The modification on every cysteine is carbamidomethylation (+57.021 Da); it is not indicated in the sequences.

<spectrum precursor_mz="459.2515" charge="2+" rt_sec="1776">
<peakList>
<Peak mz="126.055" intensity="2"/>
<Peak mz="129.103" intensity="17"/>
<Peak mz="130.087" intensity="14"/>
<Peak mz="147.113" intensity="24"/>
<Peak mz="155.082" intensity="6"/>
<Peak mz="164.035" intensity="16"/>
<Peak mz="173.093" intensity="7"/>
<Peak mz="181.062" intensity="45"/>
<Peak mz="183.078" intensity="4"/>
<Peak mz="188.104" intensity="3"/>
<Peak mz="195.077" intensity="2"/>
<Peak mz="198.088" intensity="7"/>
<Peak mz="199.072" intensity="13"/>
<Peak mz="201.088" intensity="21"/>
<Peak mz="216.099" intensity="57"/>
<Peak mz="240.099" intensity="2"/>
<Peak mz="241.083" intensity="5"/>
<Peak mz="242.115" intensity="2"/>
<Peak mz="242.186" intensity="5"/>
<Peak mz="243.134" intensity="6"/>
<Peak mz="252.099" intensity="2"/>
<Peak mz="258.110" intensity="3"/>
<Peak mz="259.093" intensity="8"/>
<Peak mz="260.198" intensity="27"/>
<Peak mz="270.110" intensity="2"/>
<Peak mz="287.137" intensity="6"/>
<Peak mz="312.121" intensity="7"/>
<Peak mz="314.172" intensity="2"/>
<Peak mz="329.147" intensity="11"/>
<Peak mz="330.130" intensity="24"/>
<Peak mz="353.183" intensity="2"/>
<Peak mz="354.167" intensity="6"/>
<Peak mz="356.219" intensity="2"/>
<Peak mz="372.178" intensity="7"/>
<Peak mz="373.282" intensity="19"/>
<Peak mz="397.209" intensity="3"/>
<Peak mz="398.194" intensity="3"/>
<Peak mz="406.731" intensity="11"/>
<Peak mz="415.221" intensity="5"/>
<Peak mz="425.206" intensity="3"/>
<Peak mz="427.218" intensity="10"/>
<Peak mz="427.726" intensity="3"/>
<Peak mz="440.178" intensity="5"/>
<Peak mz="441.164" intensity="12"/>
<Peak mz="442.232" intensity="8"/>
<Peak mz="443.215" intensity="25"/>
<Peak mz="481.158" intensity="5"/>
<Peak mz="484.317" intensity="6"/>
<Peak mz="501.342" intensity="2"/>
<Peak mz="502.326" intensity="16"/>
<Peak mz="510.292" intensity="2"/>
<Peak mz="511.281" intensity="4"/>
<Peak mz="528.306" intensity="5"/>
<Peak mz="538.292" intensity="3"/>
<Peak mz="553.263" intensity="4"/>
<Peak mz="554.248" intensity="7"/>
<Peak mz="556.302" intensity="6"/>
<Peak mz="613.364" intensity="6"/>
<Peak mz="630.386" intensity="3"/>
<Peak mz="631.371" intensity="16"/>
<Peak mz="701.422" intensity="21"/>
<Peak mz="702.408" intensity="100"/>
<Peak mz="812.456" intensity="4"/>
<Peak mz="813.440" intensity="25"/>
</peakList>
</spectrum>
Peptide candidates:
1. SQAEQ[+0.9840]LLK 99%
Formula: C39H68N10O15; Calculated mass: 916.4866 Da; Error: +2.1 ppm; Intensity explained: 72%; Protein: Tyrosine-protein kinase BTK (BTK, Q06187); Residues: 289-296; Taxon: Homo sapiens; Order taken from the database: S1-Q2
Ions assigned:
147.113,y1
260.198,y2
373.282,y3
502.326,y4
631.371,y5
702.408,y6
216.099,b2
287.137,b3
129.103,y1-H2O
130.087,y1-NH3
242.186,y2-H2O
484.317,y4-H2O
613.364,y5-H2O
812.456,y7-H2O
813.440,y7-NH3
406.731,y7-H2O++
198.088,b2-H2O
199.072,b2-NH3
270.110,b3-NH3
188.104,a2
173.093,internal AE-CO
183.078,internal AE-H2O
201.088,internal AE
241.083,internal EQ[+0.9840]-H2O
243.134,internal Q[+0.9840]L
259.093,internal EQ[+0.9840]
312.121,internal AEQ[+0.9840]-H2O
329.147,internal QAE
330.130,internal AEQ[+0.9840]
354.167,internal EQ[+0.9840]L-H2O
356.219,internal Q[+0.9840]LL
372.178,internal EQ[+0.9840]L
443.215,internal AEQ[+0.9840]L

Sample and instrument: The sample derives from Homo sapiens. The sample was digested using trypsin. For these spectra the fragmentation method was HCD.